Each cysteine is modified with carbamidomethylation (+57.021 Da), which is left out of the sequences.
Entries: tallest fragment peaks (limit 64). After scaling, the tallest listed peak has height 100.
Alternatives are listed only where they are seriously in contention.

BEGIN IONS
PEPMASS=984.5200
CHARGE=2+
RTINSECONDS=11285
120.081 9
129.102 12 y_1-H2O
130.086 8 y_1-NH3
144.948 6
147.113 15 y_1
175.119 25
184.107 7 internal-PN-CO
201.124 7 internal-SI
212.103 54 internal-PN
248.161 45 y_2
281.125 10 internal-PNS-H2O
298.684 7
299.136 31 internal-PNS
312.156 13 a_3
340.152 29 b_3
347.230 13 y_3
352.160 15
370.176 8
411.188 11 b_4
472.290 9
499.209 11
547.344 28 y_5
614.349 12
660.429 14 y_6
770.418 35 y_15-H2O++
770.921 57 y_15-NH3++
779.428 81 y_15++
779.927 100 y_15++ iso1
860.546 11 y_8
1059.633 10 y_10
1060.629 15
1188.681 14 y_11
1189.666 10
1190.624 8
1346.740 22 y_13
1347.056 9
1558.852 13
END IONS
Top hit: (pyro)-QDLAPNSAEQASILSLVTK, near certain
PTMs: cyclisation to pyroglutamate on the N-terminus; Chemical formula: C85H142N22O31; Theoretical neutral mass: 1967.0211 Da; Species: Homo sapiens; Observed mass: 1967.025 Da; Order taken from the database: Q1-L3, P5-N6, S7-A8, Q10-A11, S12-I13, S15-L16

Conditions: Sample organism: Homo sapiens. Sample conditions: material: prostate tissue, FFPE radical prostatectomy; method: Super-SILAC spike-in standard, Q Exactive; extract: whole cell protein extract, FASP digest, SAX fractionation. Dissociation method: HCD.